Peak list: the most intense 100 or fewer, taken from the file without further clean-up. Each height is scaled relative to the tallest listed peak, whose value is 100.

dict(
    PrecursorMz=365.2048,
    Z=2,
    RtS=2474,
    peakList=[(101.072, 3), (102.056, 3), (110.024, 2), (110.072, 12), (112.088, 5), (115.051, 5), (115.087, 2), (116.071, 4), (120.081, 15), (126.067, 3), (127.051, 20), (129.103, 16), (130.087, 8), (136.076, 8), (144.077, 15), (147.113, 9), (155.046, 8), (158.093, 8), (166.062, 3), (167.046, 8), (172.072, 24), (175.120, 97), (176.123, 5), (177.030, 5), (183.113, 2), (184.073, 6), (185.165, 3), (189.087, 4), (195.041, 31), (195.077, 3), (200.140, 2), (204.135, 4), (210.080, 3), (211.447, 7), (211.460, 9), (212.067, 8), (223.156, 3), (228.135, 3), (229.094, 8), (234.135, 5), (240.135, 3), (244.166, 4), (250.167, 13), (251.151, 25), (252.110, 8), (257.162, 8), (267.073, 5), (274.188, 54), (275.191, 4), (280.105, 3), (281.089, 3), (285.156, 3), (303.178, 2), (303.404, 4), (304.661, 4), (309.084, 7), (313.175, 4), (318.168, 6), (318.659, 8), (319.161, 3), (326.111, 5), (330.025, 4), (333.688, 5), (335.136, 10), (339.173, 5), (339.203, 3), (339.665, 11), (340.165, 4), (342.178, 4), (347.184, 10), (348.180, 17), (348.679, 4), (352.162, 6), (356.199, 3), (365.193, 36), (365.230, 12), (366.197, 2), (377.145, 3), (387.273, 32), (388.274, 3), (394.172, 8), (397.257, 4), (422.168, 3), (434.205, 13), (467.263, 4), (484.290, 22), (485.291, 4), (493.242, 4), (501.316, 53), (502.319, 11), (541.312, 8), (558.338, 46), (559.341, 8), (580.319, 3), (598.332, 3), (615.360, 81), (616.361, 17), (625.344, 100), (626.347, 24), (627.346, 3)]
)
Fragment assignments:
| m/z | ion |
|---|---|
| 112.088 | imm(R-NH3) |
| 115.051 | internal GG |
| 144.077 | a2 |
| 155.046 | b2-NH3 |
| 158.093 | y1-NH3 |
| 172.072 | b2 |
| 175.120 | y1 |
| 176.123 | y1 13C |
| 200.140 | internal NL-CO |
| 212.067 | b3-NH3 |
| 228.135 | internal NL |
| 229.094 | b3 |
| 257.162 | y2-NH3 |
| 274.188 | y2 |
| 275.191 | y2 13C |
| 285.156 | internal GNL |
| 326.111 | b4-NH3 |
| 342.178 | internal GGNL |
| 356.199 | precursor-H2O++ |
| 387.273 | y3 |
| 388.274 | y3 13C |
| 484.290 | y4-NH3 |
| 485.291 | y4-NH3 13C |
| 501.316 | y4 |
| 502.319 | y4 13C |
| 541.312 | y5-NH3 |
| 558.338 | y5 |
| 559.341 | y5 13C |
| 598.332 | y6-NH3 |
| 615.360 | y6 |
| 616.361 | y6 13C |
Candidate: NGGNLVR - confident
Molecular formula: C29H52N12O10
Monoisotopic mass: 728.3929 Da
Precursor error: +2.9 ppm
Explained intensity: 48%
Cleavages seen: 6 of 6
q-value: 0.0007
From protein: 26-29kD-proteinase (CtsK1, Q9V3U6)
Species: Drosophila melanogaster
Observed mass: 728.395 Da
Residues the ladder does not order: none

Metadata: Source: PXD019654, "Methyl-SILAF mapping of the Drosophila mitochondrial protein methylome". Species: Drosophila melanogaster. Digested with trypsin. Dissociation method: HCD.